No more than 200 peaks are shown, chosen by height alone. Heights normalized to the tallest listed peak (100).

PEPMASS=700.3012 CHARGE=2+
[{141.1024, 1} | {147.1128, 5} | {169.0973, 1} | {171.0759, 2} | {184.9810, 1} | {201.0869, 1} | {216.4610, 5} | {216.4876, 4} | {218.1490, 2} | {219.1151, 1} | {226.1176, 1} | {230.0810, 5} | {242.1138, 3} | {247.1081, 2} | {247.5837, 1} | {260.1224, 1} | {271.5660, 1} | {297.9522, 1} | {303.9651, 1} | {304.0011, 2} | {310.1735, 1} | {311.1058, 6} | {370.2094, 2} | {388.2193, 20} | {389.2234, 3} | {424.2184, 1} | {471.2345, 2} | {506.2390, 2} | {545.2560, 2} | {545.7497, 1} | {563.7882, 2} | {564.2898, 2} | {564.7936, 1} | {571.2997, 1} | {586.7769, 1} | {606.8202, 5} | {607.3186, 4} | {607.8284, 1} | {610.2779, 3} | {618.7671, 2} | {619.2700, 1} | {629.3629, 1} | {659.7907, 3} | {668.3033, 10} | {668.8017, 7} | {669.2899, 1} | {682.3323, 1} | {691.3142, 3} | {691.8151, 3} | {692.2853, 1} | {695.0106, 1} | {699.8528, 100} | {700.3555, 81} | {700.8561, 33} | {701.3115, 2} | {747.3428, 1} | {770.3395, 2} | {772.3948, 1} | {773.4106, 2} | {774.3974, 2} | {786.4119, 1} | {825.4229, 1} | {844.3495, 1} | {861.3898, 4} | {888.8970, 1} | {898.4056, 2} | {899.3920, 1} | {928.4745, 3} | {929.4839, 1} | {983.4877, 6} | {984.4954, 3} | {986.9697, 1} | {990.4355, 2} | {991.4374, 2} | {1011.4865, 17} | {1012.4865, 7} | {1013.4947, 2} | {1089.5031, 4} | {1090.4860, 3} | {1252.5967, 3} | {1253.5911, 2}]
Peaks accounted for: y1 at 147.1128; b2-CH4SO at 247.1081; y2 at 310.1735; b2 at 311.1058; y3 at 424.2184; y9 2+ at 545.2560; y5 at 610.2779; y10 2+ at 618.7671; y10 2+ M+1 at 619.2700; p-CH4SO 2+ at 668.3033; p-CH4SO 2+ M+1 at 668.8017; y6 at 747.3428; y7-NH3 at 844.3495; y7 at 861.3898; y8 at 990.4355; y8 M+1 at 991.4374; y9 at 1089.5031
Potential peptides: {"YM[Oxidation]VENHGENYK": "secure, 99%"}
Mods: oxidation on M2; Molecular formula: C60H86N16O21S; Calculated monoisotopic mass: 1398.5874 Da; Explained intensity: 13%; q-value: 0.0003; Protein: Nucleolar protein 16 (NOP16, Q5E996); Protein positions: 121-131; Measured neutral mass: 1398.588 Da

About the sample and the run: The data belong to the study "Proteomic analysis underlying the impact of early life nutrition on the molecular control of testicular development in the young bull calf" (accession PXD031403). Taxonomy: Bos taurus. Experimental condition: material: testes parenchyma. The peptides result from digestion with trypsin. Tandem mass spectra were obtained on Q Exactive by means of HCD fragmentation.